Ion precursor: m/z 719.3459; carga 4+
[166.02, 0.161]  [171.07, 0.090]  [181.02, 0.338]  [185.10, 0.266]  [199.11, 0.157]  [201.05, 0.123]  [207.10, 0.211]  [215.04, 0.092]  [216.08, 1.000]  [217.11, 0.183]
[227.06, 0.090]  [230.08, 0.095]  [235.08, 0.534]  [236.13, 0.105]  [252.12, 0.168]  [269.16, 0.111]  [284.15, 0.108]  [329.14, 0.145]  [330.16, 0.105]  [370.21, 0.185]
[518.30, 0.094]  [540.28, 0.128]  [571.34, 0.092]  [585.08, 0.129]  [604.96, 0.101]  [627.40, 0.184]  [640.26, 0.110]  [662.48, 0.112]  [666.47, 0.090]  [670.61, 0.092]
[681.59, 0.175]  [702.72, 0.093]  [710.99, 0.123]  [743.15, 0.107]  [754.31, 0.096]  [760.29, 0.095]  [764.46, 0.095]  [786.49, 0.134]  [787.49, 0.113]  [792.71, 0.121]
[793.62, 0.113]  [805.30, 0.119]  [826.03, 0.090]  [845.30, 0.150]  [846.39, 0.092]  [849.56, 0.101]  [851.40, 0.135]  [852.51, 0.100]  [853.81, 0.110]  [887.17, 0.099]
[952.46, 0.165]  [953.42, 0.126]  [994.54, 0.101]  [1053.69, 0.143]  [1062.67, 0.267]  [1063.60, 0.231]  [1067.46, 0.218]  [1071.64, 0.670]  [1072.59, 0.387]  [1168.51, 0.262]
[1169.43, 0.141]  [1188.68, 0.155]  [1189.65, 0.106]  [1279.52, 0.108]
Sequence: SQLAVPHPETQDSSTQTDTSHSGITNK[Label:13C(6)15N(2)]
Confidence: 0.99
Modified residues: a heavy SILAC label on K27 | Monoisotopic mass: 2873.3519 Da | Precursor error: +0.9 ppm | Explained intensity: 40% | Bond coverage: 15 of 26 | Protein match: Sperm-associated antigen 5 (SPAG5, Q96R06) | Position in protein: 457-483 | Species: Homo sapiens | Measured neutral mass: 2873.354 Da | Order not fixed by the main ion series: S1-Q2, V5-H7, P8-D12, S14-Q16, G23-I24, N26-K27
Interpreted peaks: 216.08 b2, 252.12 y2-NH3, 269.16 y2, 329.14 b3, 370.21 y3, 540.28 y5, 627.40 y6, 743.15 y14(2+), 764.46 y7, 786.49 y15(2+), 826.03 y23(3+), 851.40 y8, 853.81 b16(2+), 952.46 y9, 953.42 y9+i, 1067.46 y10, 1071.64 y20(2+), 1168.51 y11, 1169.43 y11+i, 1188.68 y22(2+) or b11

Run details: Taxonomy: Homo sapiens. Acquisition instrument: Orbitrap Fusion. Expect fragment mass errors of up to 0.5 m/z.